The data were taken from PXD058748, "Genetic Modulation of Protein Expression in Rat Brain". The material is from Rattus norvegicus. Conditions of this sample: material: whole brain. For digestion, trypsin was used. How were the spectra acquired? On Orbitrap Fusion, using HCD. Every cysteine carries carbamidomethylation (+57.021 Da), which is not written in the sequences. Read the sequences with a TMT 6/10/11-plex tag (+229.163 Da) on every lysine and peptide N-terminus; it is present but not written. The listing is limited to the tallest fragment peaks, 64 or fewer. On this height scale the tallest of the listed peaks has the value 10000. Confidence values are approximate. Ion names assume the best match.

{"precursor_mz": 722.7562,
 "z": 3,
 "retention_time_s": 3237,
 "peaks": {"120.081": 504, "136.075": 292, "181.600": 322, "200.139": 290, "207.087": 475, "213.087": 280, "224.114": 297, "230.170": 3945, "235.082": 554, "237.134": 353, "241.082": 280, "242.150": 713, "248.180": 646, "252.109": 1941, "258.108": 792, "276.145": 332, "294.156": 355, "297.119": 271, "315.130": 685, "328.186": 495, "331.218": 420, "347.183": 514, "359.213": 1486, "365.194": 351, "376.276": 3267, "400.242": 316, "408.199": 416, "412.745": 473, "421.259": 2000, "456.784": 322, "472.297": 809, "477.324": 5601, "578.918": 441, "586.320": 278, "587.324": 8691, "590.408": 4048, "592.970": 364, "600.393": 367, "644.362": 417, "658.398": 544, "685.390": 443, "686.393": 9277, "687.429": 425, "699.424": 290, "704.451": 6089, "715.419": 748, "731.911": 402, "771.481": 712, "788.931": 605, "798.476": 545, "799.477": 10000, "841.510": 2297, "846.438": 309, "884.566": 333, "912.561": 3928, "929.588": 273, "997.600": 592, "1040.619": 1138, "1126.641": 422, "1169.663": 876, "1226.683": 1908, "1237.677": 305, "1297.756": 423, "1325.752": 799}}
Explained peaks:
m/z 376.28: y1+
m/z 477.32: y2+
m/z 590.41: y3+
m/z 704.45: y4+
m/z 841.51: y5+
m/z 421.26: y5++
m/z 997.60: y7+
m/z 1126.64: y8+
m/z 359.21: b1+
m/z 472.30: b2+
m/z 587.32: b3+
m/z 686.39: b4+
m/z 799.48: b5+
m/z 912.56: b6+
m/z 1040.62: b7+
m/z 1169.66: b8+
m/z 1226.68: b9+
m/z 1325.75: b10+
m/z 731.91: b11++
m/z 788.93: b12++
m/z 687.43: y4-NH3+
m/z 412.75: y5-NH3++
m/z 1237.68: y9-NH3+
m/z 331.22: a1+
m/z 658.40: a4+
m/z 771.48: a5+
m/z 884.57: a6+
m/z 1297.76: a10+
m/z 224.11: internal HN-CO
m/z 237.13: internal VH
m/z 242.15: internal IQ
m/z 252.11: internal HN
m/z 258.11: internal QE
m/z 294.16: internal GVH
m/z 297.12: internal QEG-H2O
m/z 315.13: internal QEG
m/z 328.19: internal LDV
m/z 365.19: internal HNI
m/z 408.20: internal GVHN
m/z 230.17: cleaved tag
First choice: ELDVIIQEGVHNITK (99%)
Modifications: only the fixed ones | Formula: C91[13C]8H166N22[15N]2O29 | Calculated mass: 2165.2462 Da | Precursor error: +0.3 ppm | Matched intensity: 89% | Bonds covered: 14 of 14 | Observed mass: 2165.247 Da